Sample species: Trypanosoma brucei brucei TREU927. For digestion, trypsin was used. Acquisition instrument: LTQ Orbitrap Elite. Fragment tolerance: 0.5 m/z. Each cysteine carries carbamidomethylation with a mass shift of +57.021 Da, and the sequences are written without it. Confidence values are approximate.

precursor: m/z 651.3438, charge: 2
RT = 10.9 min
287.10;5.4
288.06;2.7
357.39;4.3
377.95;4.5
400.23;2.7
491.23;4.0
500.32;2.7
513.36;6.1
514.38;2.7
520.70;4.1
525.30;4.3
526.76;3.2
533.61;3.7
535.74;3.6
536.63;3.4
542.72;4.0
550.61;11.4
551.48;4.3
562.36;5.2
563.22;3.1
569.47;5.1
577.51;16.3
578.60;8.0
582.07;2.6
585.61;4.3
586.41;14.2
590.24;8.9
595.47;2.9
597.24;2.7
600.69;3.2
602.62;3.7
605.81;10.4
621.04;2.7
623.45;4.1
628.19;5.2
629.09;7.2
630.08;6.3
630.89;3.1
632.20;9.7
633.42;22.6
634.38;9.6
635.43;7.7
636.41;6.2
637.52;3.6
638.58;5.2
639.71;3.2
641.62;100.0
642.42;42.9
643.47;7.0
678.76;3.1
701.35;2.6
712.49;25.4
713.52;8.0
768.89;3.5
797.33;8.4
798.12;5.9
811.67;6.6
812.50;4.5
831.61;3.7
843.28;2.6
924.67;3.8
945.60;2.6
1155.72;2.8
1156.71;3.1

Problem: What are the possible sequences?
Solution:
#1 GCCLVAQRPIK	secure, 99%

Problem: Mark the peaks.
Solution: y3 = 357.39 | b4 = 491.23 | y4 = 513.36 | y4 isotope = 514.38 | b5 = 590.24 | a6 = 633.42 | y6 = 712.49 | y6 isotope = 713.52 | y8 = 924.67 | b8 = 945.60 | b10 = 1155.72

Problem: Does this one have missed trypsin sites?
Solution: Count: 0.